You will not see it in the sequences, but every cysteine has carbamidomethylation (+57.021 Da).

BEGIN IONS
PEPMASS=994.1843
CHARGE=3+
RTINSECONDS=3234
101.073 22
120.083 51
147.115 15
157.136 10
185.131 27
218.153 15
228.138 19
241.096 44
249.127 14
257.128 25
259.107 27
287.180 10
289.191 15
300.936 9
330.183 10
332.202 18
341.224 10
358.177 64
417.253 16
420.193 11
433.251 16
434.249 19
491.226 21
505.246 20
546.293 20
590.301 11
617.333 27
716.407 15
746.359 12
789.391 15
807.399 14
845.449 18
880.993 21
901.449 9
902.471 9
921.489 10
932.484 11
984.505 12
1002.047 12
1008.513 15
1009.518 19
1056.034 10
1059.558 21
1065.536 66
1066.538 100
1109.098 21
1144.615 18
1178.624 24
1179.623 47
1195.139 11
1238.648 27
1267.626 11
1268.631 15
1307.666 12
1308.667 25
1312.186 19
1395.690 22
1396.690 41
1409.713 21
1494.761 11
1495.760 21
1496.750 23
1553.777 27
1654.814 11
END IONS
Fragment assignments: 147.115: y1+ +K, 218.153: y2+ +A, 880.993: y16++, 1002.047: y18++ +NQ, 1059.558: y19++ +D, 1109.098: y20++ +V, 1144.615: y21++ +A, 1195.139: y22++ +T, 1238.648: y23++ +S, 1312.186: y24++ +F, 259.107: b2+ +(carb)-SQ, 358.177: b3+ +V, 505.246: b4+ +F, 241.096: b2-H2O+, 746.359: b7-H2O+, 1307.666: b24-H2O++, 330.183: a3+, 341.224: int(VLQ), 101.073: Imm-Q, 120.083: Imm-F
Putative peptide: (carb)-SQVFSTAVDNQPAVDIHVLQGERPMAK - 40%

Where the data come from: Sample conditions: material: bacterial cells; medium: meat simulation medium; time: exponential growth phase. Protease: trypsin. Acquisition: HCD on Q Exactive HF-X.